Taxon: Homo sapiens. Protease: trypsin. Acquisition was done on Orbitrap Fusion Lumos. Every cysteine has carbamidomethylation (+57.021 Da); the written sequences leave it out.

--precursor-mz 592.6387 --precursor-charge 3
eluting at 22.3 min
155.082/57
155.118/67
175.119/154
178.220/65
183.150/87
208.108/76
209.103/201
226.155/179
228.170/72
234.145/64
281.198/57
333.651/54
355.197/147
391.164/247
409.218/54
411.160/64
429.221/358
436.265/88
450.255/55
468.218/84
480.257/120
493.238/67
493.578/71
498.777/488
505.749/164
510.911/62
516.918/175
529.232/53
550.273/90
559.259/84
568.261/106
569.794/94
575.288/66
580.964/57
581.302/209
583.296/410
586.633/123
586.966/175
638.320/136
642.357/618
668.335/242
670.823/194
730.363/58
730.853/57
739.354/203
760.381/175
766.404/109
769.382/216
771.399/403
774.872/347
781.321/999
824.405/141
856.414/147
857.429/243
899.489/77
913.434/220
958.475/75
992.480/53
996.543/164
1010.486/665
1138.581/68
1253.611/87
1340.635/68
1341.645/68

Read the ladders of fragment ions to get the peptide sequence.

The precursor has m/z 592.6387 and charge 3+, which gives a neutral mass of 1774.894 Da.

The y series is read from the C-terminus and starts from water plus a proton (19.018):
y1 175.119: +156.101 = R
y3 409.218: +234.099 = a gap that could be A + Y, or F + S, or H + P
y4 480.257: +71.039 = A
y5 581.302: +101.045 = T
y6 668.335: +87.033 = S
y7 769.382: +101.047 = T
y8 856.414: +87.032 = S
y9 913.434: +57.020 = G
y10 1010.486: +97.052 = P
y11 1138.581: +128.095 = K
y12 1253.611: +115.030 = D
y13 1340.635: +87.024 = S
Step from the last y ion to MH+: 435.27 = an unresolved gap

Reading the b ions from the N-terminus, with a proton (1.007) as the start:
b2 228.170: +227.163 = a gap that could be K + V
b4 436.265: +208.095 = a gap that could be A + H
b6 638.320: +202.055 = a gap that could be D + S

Reading, N- to C-terminus: [227.163][208.095]SDKPGSTSTA[234.099]R (unresolved stretches are given as masses).

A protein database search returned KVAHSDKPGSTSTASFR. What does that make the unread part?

227.163 = KV (calculated 227.163)
208.095 = AH (calculated 208.096)
234.099 = SF (calculated 234.100)
Peptide mass: 1774.896 Da (calculated).

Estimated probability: 99%
Fragment ions:
175.119,y1
409.218,y3
480.257,y4
581.302,y5
668.335,y6
769.382,y7
856.414,y8
913.434,y9
1010.486,y10
505.749,y10^2
1138.581,y11
569.794,y11^2
1253.611,y12
1340.635,y13
670.823,y13^2
739.354,y14^2
493.238,y14^3
774.872,y15^2
516.918,y15^3
824.405,y16^2
228.170,b2
436.265,b4
638.320,b6
992.480,y10-H2O
281.198,b3-H2O
586.633,parent-H2O^3
586.966,parent-NH3^3
411.160,int(AHSD)
468.218,int(HSDK)
1341.645,y13 13C